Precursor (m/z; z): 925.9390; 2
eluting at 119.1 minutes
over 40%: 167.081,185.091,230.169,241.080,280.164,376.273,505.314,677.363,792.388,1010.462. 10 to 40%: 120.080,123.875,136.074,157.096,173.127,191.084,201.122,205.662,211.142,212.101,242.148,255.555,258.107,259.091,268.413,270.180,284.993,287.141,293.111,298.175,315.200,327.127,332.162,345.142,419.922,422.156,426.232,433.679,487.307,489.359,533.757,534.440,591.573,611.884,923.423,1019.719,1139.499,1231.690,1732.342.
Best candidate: [Acetyl]-MLPSLQESMDGDEK[TMT6plex], secure, 99%
Modified residues: acetylation on the N-terminus and a TMT 6/10/11-plex tag on K14
Theoretical neutral mass: 1849.8641 Da
Backbone bonds with an ion: 8 of 13
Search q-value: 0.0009
Protein match: Protein Njmu-R1 (C17orf75, Q9HAS0)
Order taken from the database: M1-L2, P3-Q6, G11-D12
Labelled peaks:
376.273: y1
505.314: y2
677.363: y4
792.388: y5
923.423: y6
1010.462: y7
1139.499: y8
287.141: b2
487.307: y2-H2O
280.164: LPS-H2O internal
298.175: LPS internal
426.232: PSLQ internal
230.169: cleaved tag

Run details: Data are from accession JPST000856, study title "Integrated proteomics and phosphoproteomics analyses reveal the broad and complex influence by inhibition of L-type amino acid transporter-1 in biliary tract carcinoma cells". Sampled organism(s): Homo sapiens. The sample: strain: KKU-213; material: biliary tract cancer cells; extract: whole proteome. The digesting enzyme was trypsin. The instrument used was Q Exactive.